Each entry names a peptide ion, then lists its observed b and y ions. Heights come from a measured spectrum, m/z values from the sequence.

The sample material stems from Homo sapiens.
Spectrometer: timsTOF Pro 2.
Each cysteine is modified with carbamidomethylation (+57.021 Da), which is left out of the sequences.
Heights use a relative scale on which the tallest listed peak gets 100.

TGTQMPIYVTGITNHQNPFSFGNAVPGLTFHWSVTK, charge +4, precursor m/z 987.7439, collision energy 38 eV
1272.674;40 = y11,
1262.645;15 = b12,
1196.573;48 = b22(2+),
977.478;60 = b18(2+),
928.952;7 = b17(2+),
892.423;27 = b8,
636.840;65 = y11(2+),
519.223;100 = b5,
434.261;40 = y4,
388.183;86 = b4,
248.160;41 = y2

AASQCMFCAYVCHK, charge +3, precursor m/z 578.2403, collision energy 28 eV
1084.470;40 = y8,
937.402;47 = y7,
796.312;100 = b7,
795.820;15 = y12(2+),
777.371;41 = y6,
706.334;44 = y5,
608.259;72 = y9(2+),
444.202;57 = y3,
358.172;65 = b4

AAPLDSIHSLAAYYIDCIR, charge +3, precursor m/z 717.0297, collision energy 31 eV
1481.721;34 = y12,
1344.662;29 = y11,
1310.674;19 = b13,
1073.508;25 = y8,
1005.536;12 = b10,
1004.004;51 = y17(2+),
1002.471;36 = y7,
898.935;67 = y15(2+),
839.408;46 = y6,
797.906;46 = y13(2+),
676.345;87 = y5,
668.361;36 = b7,
655.841;83 = b13(2+),
563.261;100 = y4,
503.272;92 = b10(2+),
468.245;38 = b5